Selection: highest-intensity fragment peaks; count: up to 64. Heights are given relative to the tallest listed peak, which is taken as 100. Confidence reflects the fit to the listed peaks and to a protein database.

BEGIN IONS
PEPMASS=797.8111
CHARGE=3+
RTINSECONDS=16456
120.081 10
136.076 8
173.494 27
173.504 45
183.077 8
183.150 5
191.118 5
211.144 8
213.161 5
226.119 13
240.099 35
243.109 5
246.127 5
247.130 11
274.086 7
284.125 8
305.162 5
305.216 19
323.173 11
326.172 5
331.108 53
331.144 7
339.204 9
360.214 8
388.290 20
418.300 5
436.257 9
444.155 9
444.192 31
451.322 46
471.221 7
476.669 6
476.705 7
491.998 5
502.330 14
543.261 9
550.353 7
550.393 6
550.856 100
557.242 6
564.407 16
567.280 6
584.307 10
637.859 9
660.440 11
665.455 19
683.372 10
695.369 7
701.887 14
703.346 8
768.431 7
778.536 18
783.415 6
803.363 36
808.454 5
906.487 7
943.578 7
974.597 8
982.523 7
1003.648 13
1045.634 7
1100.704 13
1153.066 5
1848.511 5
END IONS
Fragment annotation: y1 +K(+304.21) at 451.322; y2 +I at 564.407; y3 +T at 665.455; y4 +L at 778.536; y6 +PQ at 1003.648; y6(2+) at 502.330; y7 +P at 1100.704; y7(2+) at 550.856; b2 +LV at 213.161; b5 +NQE at 584.307; b6 +V at 683.372; b9 +LAD at 982.523; b5-NH3 at 567.280; int ADP at 284.125; int PPQ at 323.173; int DPL at 326.172; int PQL at 339.204; int PPQL at 436.257; int VNQE at 471.221; tag ion at 305.216
Best match: LVNQEVLADPLVPPQLTIK(+304.21)
Estimated probability: 0.99
Modifications: a TMTpro tag on K19
Formula: C104[13C]7H188N24[15N]2O31
Share of listed intensity explained: 40%
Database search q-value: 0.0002
Protein match: NADH-ubiquinone oxidoreductase 75 kDa subunit, mitochondrial (Ndufs1, Q91VD9)
Residues: 674-692
Organism: Mus musculus
Precursor neutral mass: 2390.411 Da
Residues the ladder does not order: L1-V2, N3-E5, L7-D9, P10-V12, P14-Q15

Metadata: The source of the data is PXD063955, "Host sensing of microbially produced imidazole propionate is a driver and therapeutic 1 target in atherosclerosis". The sample originates from Mus musculus. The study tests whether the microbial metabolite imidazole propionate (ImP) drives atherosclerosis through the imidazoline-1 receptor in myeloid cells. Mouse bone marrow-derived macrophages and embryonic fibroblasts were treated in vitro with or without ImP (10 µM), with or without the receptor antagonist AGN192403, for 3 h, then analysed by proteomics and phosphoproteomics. Proteins were cut into peptides with trypsin. Peptides were fragmented with HCD and the spectra were recorded on Orbitrap Fusion.